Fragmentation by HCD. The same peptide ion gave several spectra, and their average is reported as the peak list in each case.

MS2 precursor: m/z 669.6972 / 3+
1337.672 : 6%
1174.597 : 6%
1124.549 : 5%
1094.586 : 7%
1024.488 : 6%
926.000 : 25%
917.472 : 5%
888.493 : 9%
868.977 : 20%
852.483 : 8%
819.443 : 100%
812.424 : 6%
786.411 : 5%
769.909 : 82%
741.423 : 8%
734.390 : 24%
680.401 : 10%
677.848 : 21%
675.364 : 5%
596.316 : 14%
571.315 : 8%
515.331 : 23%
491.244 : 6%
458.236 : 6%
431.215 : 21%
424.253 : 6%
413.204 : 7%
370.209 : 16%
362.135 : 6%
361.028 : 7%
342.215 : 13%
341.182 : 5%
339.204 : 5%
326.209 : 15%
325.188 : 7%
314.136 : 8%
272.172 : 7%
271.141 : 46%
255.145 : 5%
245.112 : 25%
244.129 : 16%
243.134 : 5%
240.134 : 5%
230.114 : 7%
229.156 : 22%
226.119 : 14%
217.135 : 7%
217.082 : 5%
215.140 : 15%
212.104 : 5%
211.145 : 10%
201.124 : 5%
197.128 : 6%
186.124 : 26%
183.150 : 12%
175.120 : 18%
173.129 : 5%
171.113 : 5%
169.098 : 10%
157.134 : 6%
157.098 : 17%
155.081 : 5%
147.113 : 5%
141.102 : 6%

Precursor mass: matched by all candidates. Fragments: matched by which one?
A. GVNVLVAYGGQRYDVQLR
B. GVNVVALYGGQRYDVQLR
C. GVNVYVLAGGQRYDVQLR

Choose B, GVNVVALYGGQRYDVQLR.

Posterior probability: 99%
Assigned peaks: 819.443: y14++, 769.909: y13++, 271.141: b3+, 926.000: y16++, 734.390: y12++, 515.331: y4+, 677.848: y11++, 868.977: y15++, 175.120: y1+, 157.098: b2+, 370.209: b4+, 596.316: y10++, 342.215: a4+, 1174.597: y10-NH3+, 1337.672: y11-NH3+, 171.113: int(VA)